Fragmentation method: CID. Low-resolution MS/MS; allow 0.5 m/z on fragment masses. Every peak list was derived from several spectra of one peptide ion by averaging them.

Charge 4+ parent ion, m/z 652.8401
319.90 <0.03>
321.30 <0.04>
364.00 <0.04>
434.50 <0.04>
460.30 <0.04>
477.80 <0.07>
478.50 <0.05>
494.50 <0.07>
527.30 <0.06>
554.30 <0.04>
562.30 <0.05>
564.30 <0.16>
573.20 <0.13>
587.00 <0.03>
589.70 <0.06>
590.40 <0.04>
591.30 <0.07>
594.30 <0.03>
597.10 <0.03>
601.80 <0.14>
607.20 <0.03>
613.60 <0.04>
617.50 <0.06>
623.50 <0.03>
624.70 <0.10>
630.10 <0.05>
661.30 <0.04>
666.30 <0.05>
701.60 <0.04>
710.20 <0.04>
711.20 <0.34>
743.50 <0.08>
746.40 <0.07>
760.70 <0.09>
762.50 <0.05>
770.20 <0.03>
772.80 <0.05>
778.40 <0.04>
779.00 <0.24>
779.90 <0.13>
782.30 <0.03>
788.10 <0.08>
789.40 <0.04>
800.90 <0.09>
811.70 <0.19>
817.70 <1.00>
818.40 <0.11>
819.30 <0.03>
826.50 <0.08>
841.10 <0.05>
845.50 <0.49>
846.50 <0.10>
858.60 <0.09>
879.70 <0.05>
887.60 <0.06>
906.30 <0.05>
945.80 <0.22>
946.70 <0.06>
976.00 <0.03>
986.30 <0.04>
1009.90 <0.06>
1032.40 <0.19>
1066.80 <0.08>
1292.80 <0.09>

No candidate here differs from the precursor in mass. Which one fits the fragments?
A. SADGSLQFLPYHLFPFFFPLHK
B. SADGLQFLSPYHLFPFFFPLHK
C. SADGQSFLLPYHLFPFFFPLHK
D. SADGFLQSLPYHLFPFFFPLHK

Final answer: D, SADGFLQSLPYHLFPFFFPLHK.

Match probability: 99%
Matched peaks:
| m/z | ion |
|---|---|
| 564.30 | y13³⁺ |
| 573.20 | b6-H2O |
| 591.30 | b6 |
| 601.80 | y14³⁺ |
| 624.70 | y15-H2O³⁺ |
| 711.20 | y17³⁺ |
| 779.00 | y19³⁺ |
| 817.70 | y20³⁺ |
| 845.50 | y13²⁺ |
| 945.80 | y15²⁺ |
| 1032.40 | y8 |
| 1292.80 | y10 |